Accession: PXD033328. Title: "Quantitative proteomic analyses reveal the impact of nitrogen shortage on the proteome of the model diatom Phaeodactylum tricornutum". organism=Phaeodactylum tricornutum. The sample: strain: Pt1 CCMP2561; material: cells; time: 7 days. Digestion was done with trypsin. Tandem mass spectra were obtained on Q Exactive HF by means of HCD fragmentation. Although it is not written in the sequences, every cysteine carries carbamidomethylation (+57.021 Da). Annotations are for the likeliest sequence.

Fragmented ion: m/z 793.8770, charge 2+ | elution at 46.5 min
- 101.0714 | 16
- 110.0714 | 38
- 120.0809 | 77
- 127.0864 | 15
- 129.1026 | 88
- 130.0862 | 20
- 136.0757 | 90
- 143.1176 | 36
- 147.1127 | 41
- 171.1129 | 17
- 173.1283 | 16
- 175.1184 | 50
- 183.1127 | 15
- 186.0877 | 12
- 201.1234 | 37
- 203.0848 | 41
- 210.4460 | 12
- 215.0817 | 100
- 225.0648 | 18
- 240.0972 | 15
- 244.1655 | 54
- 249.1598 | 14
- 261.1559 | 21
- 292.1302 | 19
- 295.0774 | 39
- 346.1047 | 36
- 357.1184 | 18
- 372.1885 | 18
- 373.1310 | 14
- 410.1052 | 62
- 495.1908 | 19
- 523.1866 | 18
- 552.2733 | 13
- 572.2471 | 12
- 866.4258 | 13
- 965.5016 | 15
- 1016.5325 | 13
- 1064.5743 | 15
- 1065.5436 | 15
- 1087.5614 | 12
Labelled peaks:
  136.08 imm(Y)
  129.10 y1-H2O
  410.11 b3
  147.11 y1
  295.08 b2
  346.10 b3-CH4SO
  261.16 y2
  130.09 y1-NH3
  495.19 a4
  523.19 b4
  372.19 y3-NH3
  101.07 imm(Q)
  965.50 y8
  1064.57 y9
  866.43 y7
  552.27 y4
Proposed sequence: M[+15.9949]M[+15.9949]DIVVNSLYQNK
Estimated confidence: 90%
Next best: none close
Formula: C67H111N17O23S2; Monoisotopic mass: 1585.7480 Da; Precursor error: -5.4 ppm; Intensity explained: 44%; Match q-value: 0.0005; Species: Phaeodactylum tricornutum; Observed mass: 1585.739 Da; Order taken from the database: N7-L9, Y10-Q11